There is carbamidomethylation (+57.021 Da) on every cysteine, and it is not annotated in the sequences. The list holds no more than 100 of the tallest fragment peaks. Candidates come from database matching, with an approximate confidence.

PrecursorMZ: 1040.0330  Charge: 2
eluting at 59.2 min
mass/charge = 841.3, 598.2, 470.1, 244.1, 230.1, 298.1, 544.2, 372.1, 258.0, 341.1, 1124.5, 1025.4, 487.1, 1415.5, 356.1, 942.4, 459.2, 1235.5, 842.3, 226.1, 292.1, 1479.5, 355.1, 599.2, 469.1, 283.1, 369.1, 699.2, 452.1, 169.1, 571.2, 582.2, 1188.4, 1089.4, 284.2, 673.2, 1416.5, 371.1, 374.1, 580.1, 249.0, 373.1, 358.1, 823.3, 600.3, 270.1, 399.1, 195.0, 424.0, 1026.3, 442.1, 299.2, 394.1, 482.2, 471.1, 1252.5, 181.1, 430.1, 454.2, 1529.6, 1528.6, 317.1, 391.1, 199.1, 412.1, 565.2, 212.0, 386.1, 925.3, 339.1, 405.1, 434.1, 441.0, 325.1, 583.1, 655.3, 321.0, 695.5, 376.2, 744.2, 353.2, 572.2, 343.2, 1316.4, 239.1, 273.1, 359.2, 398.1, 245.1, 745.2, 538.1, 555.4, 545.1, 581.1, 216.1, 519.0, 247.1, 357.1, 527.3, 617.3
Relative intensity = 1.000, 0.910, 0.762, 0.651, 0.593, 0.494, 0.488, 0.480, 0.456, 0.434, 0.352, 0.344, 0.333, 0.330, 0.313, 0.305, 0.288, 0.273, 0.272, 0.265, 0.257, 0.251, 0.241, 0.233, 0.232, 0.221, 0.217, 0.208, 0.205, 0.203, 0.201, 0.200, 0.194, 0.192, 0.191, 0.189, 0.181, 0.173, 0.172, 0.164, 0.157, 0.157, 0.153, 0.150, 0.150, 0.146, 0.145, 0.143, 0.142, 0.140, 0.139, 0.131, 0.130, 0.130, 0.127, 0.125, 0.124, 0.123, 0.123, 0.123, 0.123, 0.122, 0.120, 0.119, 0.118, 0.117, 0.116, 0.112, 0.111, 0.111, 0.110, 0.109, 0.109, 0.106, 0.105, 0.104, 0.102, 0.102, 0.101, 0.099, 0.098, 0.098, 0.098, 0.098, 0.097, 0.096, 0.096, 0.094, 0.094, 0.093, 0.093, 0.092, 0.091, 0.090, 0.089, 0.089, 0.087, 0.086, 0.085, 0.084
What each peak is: 212.0 b2-H2O; 226.1 y2-H2O; 230.1 b2; 244.1 y2; 317.1 b3; 356.1 b4-H2O; 372.1 y3; 373.1 y3 13C; 374.1 b4; 459.2 a5; 469.1 b5-H2O; 470.1 b5-NH3; 471.1 b5-NH3 13C; 487.1 y4 or b5; 544.2 y5; 545.1 y5 13C; 582.2 b6-H2O; 655.3 y6-H2O; 673.2 y6; 744.2 y7; 823.3 y8-H2O; 841.3 y8; 842.3 y8 13C; 925.3 y9-NH3 or y17++; 942.4 y9; 1089.4 y10; 1188.4 y11; 1316.4 y12; 1479.5 y13
Top hit: TQSGLLYQVM(+15.99)TPAEGDKPK
Conf.: 99%
Share of listed intensity explained: 41%
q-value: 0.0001
Neutral mass: 2078.051 Da
Stretches of unproven order: T1-Q2, G15-D16, P18-K19

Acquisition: The study's record names Vibrio cholerae O1 biovar El Tor str. N16961 and Vibrio phage ICP1_2006_E. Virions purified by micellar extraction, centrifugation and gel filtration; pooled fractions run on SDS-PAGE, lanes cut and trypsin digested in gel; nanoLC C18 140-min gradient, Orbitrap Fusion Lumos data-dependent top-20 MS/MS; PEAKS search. Sample details: strain: ICP1_2006_Dha_E deltaCRISPR deltacas2-3; material: purified ICP1 virions; genotype: PLE-negative host; treatment: infection with ICP1_2006_Dha_E deltaCRISPR deltacas2-3 at MOI 2.5. Enzyme: trypsin. The fragmentation method was HCD, and the measurements were made on Orbitrap Fusion Lumos. Low-resolution MS/MS; allow 0.5 m/z on fragment masses.